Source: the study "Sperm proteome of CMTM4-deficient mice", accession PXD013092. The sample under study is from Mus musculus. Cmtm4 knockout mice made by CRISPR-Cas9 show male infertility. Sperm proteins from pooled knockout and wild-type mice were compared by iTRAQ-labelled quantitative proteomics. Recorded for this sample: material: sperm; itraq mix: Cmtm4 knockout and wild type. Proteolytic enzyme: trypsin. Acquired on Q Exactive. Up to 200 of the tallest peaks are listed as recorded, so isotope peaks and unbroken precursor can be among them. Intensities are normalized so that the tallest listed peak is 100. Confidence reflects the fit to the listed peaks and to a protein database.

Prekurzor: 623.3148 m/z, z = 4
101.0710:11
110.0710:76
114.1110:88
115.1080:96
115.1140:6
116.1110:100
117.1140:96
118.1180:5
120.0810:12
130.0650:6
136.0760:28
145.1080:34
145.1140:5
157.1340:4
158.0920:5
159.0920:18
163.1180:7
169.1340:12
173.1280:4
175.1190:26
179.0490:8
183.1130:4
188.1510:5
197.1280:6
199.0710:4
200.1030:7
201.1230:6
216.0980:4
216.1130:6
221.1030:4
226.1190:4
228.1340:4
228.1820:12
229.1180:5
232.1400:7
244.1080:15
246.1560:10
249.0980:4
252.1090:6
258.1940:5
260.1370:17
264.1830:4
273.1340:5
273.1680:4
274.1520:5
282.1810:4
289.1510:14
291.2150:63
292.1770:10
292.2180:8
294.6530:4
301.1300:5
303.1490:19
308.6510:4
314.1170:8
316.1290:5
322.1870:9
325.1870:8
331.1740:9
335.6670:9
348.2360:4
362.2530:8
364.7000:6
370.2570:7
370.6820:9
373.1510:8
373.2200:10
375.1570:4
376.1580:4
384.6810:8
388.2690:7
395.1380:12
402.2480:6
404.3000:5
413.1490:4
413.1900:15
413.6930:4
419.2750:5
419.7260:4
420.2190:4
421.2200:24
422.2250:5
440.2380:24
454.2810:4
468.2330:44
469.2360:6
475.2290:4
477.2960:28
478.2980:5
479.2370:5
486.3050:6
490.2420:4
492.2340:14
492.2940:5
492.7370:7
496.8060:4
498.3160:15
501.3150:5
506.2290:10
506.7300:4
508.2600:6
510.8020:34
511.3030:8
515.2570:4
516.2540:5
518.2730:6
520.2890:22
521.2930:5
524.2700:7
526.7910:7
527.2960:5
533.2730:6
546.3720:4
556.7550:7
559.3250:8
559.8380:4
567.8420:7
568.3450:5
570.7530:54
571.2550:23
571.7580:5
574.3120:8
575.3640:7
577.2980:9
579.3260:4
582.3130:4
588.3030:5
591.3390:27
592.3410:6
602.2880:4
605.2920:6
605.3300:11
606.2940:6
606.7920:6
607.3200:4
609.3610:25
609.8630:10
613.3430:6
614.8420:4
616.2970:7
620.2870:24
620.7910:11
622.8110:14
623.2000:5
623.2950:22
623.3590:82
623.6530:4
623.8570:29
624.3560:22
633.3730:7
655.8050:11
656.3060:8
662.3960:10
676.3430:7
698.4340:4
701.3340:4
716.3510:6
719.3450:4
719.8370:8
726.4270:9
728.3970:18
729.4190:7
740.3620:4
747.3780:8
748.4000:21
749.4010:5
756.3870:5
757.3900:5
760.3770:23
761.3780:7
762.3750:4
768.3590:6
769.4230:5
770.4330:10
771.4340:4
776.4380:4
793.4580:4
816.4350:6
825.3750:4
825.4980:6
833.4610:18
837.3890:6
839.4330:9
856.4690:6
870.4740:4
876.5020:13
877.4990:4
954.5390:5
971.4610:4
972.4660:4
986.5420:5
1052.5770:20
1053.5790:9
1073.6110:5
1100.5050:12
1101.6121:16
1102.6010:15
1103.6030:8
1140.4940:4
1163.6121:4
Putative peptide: [iTRAQ4plex]-DAHHYGWEVAQPVQHNWK[iTRAQ4plex] [near certain, 99%]
Modified residues: an iTRAQ 4-plex tag on the N-terminus and an iTRAQ 4-plex tag on K18 | Molecular formula: C109[13C]6H160N32[15N]2O29 | Theoretical neutral mass: 2489.2232 Da | Precursor mass error: +2.7 ppm | Bond coverage: 15 of 17 | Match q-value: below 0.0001 | Protein: Thioredoxin reductase 2, mitochondrial (Txnrd2, Q9JLT4) | Position in protein: 109-126 | Organism: Mus musculus | Precursor neutral mass: 2489.230 Da | Stretches of unproven order: P12-Q14
Matched peaks:
m/z 291.2150: y1
m/z 477.2960: y2
m/z 591.3390: y3
m/z 728.3970: y4
m/z 364.7000: y4^2
m/z 1052.5770: y7
m/z 526.7910: y7^2
m/z 260.1370: b1
m/z 331.1740: b2
m/z 468.2330: b3
m/z 605.2920: b4
m/z 303.1490: b4^2
m/z 768.3590: b5
m/z 384.6810: b5^2
m/z 825.3750: b6
m/z 413.1900: b6^2
m/z 506.2290: b7^2
m/z 1140.4940: b8
m/z 570.7530: b8^2
m/z 620.2870: b9^2
m/z 655.8050: b10^2
m/z 719.8370: b11^2
m/z 1100.5050: b17^2
m/z 574.3120: y3-17
m/z 839.4330: y5-17
m/z 420.2190: y5-17^2
m/z 518.2730: y7-17^2
m/z 1163.6121: y8-17
m/z 582.3130: y8-17^2
m/z 232.1400: a1
m/z 440.2380: a3
m/z 577.2980: a4
m/z 740.3620: a5
m/z 169.1340: int PV-28
m/z 197.1280: int PV
m/z 200.1030: int AQ
m/z 201.1230: int EV-28
m/z 216.1130: int GW-28
m/z 226.1190: int QP
m/z 228.1340: int VQ
m/z 229.1180: int EV
m/z 244.1080: int GW
m/z 252.1090: int HN
m/z 273.1340: int HY-28
m/z 301.1300: int HY
m/z 316.1290: int WE
m/z 325.1870: int QPV
m/z 373.1510: int GWE
m/z 479.2370: int VQHN
m/z 101.0710: immonium Q
m/z 110.0710: immonium H
m/z 136.0760: immonium Y
m/z 159.0920: immonium W
m/z 145.1080: whole tag
m/z 114.1110: reporter ion
m/z 115.1080: reporter ion
m/z 115.1140: reporter ion
m/z 116.1110: reporter ion
m/z 117.1140: reporter ion
m/z 118.1180: reporter ion isotope
m/z 292.2180: y1 isotope
m/z 413.6930: b6^2 isotope
m/z 469.2360: b3 isotope
m/z 478.2980: y2 isotope
m/z 506.7300: b7^2 isotope
m/z 527.2960: y7^2 isotope
m/z 571.2550: b8^2 isotope
m/z 571.7580: b8^2 2nd isotope
m/z 592.3410: y3 isotope
m/z 620.7910: b9^2 isotope
m/z 656.3060: b10^2 isotope
m/z 1053.5790: y7 isotope